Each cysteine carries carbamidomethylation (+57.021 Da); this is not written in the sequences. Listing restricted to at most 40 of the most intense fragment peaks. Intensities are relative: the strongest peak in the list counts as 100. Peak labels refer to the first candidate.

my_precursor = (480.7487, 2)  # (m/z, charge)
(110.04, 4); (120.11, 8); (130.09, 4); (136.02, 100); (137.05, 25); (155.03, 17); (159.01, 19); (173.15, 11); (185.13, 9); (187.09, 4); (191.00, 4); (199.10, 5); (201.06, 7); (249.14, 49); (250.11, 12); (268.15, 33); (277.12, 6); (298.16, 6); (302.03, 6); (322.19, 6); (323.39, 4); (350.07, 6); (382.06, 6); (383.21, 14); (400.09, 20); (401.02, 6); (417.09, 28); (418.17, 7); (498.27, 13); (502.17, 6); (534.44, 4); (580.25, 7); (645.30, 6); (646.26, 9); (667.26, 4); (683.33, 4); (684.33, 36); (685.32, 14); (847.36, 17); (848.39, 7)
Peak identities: 155.03 y1, 268.15 y2, 383.21 y3, 498.27 y4, 684.33 y5, 847.36 y6, 277.12 b2, 667.26 y5-17, 249.14 a2, 136.02 immonium Y, 159.01 immonium W, 685.32 y5 iso1, 848.39 y6 iso1
Proposed peptide: LYWDDLK[+8.0142] (very high)
Formula: C40[13C]6H65N7[15N]2O13
Calculated monoisotopic mass: 959.4844 Da
Explained intensity: 60%
Source protein: Transferrin receptor protein 1 (TFRC, P02786)
Species: Homo sapiens
Measured neutral mass: 959.483 Da

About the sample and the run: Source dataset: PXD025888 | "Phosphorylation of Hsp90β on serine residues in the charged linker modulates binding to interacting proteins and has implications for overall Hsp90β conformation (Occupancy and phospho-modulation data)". The sample comes from Homo sapiens. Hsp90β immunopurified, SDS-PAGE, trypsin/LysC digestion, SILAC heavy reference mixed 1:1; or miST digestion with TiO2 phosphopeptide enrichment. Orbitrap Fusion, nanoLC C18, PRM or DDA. Measured on Orbitrap Fusion. Fragments were measured at unit resolution, so match them within 0.5 m/z.